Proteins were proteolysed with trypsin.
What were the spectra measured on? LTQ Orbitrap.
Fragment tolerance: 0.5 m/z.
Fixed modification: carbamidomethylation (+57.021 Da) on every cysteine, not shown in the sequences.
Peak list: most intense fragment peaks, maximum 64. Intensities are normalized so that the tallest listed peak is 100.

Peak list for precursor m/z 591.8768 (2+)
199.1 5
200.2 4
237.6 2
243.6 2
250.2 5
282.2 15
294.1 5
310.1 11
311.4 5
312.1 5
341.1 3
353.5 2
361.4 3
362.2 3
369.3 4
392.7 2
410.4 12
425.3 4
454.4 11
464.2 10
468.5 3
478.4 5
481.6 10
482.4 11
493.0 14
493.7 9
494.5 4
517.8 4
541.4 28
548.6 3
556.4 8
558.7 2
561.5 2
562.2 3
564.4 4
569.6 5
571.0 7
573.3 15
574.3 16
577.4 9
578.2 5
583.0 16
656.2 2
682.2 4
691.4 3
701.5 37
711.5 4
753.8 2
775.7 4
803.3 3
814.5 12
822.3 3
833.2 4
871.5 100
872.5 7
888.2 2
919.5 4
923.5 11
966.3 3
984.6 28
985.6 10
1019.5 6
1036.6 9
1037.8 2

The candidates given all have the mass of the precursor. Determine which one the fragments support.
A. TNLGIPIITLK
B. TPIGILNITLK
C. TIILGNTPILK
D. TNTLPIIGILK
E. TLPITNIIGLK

Answer: B

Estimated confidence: very high, 99%
Peak assignments:
* 361.4 = y_3
* 701.5 = y_6
* 814.5 = y_7
* 871.5 = y_8
* 984.6 = y_9
* 493.0 = y_9^2
* 541.4 = y_10^2
* 199.1 = b_2
* 312.1 = b_3
* 369.3 = b_4
* 482.4 = b_5
* 923.5 = b_9
* 1036.6 = b_10
* 294.1 = b_3-H2O
* 464.2 = b_5-H2O
* 577.4 = b_6-H2O
* 691.4 = b_7-H2O
* 341.1 = a_4
* 583.0 = precursor-H2O^2
* 872.5 = y_8 M+1
* 985.6 = y_9 M+1
* 1037.8 = b_10 M+1